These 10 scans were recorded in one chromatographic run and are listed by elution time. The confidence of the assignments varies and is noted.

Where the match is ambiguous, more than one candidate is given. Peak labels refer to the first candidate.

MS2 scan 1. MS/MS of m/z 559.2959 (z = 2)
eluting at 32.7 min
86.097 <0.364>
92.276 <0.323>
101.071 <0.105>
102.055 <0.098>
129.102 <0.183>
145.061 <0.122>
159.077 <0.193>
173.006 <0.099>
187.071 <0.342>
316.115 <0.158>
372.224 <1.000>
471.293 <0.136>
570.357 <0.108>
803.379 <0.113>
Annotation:
y3 +PQK 372.224
y4 +V 471.293
y5 +V 570.357
b2 +SG 145.061
y1-H2O 129.102
immonium Q 101.071
Leading candidate: SGGGSTTVVPQK
Chance of being right: 90%
Lower-ranked matches: none
Intensity explained: 49%; Cleavages seen: 4 of 11

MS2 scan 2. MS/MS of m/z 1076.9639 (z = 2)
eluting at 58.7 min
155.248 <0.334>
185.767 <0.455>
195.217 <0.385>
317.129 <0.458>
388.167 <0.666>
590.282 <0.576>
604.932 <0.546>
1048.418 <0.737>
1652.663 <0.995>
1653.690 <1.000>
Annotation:
y6 590.282
y11 1048.418
y16 1652.663
b3 +MGQ 317.129
b4 +A 388.167
Leading candidate: MGQAIYGQQQGGDNDGGAEEK
Chance of being right: 90%
Lower-ranked matches: none
Intensity explained: 56%; Cleavages seen: 5 of 20

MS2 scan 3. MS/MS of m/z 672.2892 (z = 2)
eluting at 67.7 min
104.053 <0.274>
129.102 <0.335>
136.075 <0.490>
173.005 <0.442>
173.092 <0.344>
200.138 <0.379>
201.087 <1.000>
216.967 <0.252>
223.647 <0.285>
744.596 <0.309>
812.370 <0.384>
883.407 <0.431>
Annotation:
y6 812.370
y7 +A 883.407
b2 +AE 201.087
a2 173.092
immonium M 104.053
immonium Y 136.075
Leading candidate: AEMEAYSQQMR
Chance of being right: 90%
Lower-ranked matches: none
Intensity explained: 59%; Cleavages seen: 3 of 10

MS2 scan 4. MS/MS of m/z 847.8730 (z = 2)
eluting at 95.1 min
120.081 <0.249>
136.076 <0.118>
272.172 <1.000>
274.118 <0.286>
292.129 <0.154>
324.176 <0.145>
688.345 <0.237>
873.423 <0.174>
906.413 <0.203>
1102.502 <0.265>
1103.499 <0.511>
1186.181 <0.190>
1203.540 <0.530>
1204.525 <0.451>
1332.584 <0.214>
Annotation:
y2 +PR 272.172
y5 +TWE 688.345
y8 +GGA 873.423
y10 +ND 1102.502
y11 +T 1203.540
y12 +E 1332.584
b3 +GSF 292.129
b3-H2O 274.118
immonium F 120.081
Leading candidate: GSFAETNDGGATWEPR
Chance of being right: 90%
Lower-ranked matches: none
Intensity explained: 66%; Cleavages seen: 7 of 15

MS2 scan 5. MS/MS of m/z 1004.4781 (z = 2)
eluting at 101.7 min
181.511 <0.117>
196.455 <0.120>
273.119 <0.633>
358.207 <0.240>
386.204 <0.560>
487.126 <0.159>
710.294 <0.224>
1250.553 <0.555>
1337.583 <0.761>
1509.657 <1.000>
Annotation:
y6 710.294
y11 1250.553
y12 +S 1337.583
y14 +TA 1509.657
b3 +SAN 273.119
b4 +L 386.204
a4 358.207
Leading candidate: SANLITASPNETVSNC[+57.0215]MAK
Chance of being right: 90%
Lower-ranked matches: none
Intensity explained: 91%; Cleavages seen: 6 of 18

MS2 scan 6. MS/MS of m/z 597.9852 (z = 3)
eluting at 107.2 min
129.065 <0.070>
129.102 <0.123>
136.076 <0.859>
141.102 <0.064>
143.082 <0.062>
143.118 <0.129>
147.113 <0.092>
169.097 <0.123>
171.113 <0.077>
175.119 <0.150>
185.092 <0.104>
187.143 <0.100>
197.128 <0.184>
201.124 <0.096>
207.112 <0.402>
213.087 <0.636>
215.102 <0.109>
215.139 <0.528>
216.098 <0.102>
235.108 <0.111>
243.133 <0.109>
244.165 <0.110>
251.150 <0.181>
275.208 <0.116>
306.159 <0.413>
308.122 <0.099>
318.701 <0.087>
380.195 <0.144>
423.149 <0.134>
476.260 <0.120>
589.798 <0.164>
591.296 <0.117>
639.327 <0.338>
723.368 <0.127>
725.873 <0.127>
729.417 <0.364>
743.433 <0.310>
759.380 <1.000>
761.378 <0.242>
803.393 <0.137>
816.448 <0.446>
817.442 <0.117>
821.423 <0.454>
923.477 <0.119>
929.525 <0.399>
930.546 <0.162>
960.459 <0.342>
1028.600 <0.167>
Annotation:
y1 +K 147.113
y2 +K 275.208
y6 729.417
y7 +S 816.448
y8 +L 929.525
y9 +V 1028.600
y13++ 725.873
b2 +EI 243.133
y1-H2O 129.102
a2 215.139
int SGY 308.122
int DSGY 423.149
immonium Y 136.076
Leading candidate: EIVDSGYVLSPEVEKK
Chance of being right: 99%
Lower-ranked matches: none
Intensity explained: 33%; Cleavages seen: 8 of 15

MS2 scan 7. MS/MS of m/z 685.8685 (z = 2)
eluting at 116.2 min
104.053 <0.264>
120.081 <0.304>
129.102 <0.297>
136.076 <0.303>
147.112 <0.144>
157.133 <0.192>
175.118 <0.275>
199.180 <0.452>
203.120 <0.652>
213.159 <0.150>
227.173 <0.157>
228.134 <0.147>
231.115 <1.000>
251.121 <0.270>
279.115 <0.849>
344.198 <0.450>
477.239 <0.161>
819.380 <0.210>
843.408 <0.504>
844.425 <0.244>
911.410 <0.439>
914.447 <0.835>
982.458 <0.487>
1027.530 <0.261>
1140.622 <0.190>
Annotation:
y1 +R 175.118
y7 843.408
y8 +A 914.447
y9 +I 1027.530
y10 +L 1140.622
b2 +MV 231.115
b3 +L 344.198
a2 203.120
int LI-CO 199.180
int VL 213.159
int LI 227.173
immonium M 104.053
Leading candidate: MVLIASNC[+57.0215]PPLR
Chance of being right: 90%
Lower-ranked matches: none
Intensity explained: 56%; Cleavages seen: 5 of 11

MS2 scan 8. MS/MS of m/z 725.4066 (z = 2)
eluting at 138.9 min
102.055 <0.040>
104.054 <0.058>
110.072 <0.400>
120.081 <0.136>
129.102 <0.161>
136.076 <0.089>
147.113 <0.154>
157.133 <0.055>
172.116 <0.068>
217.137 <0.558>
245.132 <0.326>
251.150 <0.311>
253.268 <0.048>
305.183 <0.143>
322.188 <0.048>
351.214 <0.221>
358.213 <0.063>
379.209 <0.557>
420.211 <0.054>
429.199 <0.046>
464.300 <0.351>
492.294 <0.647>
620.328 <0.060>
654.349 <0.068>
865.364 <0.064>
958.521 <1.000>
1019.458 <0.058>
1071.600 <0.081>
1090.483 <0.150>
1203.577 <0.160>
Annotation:
y1 +K 147.113
y3 +GT 305.183
y4 +D 420.211
y6 +SL 620.328
y10 958.521
y11 +L 1071.600
b4 379.209
b5 +L 492.294
y1-H2O 129.102
a4 351.214
a5 464.300
int IH 251.150
immonium H 110.072
Leading candidate: AGIHLPGAISLDGTK
Chance of being right: 90%
Lower-ranked matches: none
Intensity explained: 67%; Cleavages seen: 6 of 14

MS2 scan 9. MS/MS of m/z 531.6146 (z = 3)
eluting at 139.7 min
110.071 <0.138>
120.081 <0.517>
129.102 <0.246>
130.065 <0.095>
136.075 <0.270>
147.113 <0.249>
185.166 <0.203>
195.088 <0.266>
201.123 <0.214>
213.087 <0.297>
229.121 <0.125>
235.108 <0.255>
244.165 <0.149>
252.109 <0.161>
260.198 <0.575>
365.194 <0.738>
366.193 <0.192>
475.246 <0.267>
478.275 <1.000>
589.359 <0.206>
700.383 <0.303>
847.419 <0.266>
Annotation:
y1 +K 147.113
y2 +L 260.198
y5 +TLD 589.359
b2 +GH 195.088
b3 +G 252.109
b4 +L 365.194
b5 +I 478.275
y1-H2O 129.102
y6-NH3 700.383
int LD-CO 201.123
int PD 213.087
int LD 229.121
immonium H 110.071
Leading candidate: GHGLIPDADQTLDLK
Chance of being right: 99%
Lower-ranked matches: none
Intensity explained: 67%; Cleavages seen: 7 of 14

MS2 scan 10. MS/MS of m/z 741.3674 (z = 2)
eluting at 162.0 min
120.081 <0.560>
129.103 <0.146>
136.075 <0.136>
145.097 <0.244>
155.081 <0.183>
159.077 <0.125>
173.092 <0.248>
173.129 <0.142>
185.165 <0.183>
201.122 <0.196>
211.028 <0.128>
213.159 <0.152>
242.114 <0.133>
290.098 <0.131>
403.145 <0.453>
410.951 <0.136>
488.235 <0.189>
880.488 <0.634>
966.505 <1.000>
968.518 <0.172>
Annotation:
y9 966.505
b2 +AT 173.092
b4 +DD 403.145
y1-H2O 129.103
b2-H2O 155.081
a2 145.097
immonium F 120.081
Leading candidate: ATDDLPLNFGFSGK
Chance of being right: 60%
Lower-ranked matches: none

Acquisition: The study asks how marine diatoms respond at the proteome level to scarce zinc and cobalt, and identifies two Zn/Co responsive proteins (ZCRP-A and ZCRP-B). In this dataset, Thalassiosira pseudonana cultures grown with added zinc (no cobalt) or with a range of added cobalt (no zinc) were analysed by label-free global proteomics. Experimental condition: organism: Thalassiosira pseudonana; strain: CCMP1335; material: whole cells; treatment: zinc added (no cobalt); time: log phase; medium: EDTA-buffered trace metal seawater medium. Proteolysis was carried out with trypsin. Data acquired on Q Exactive.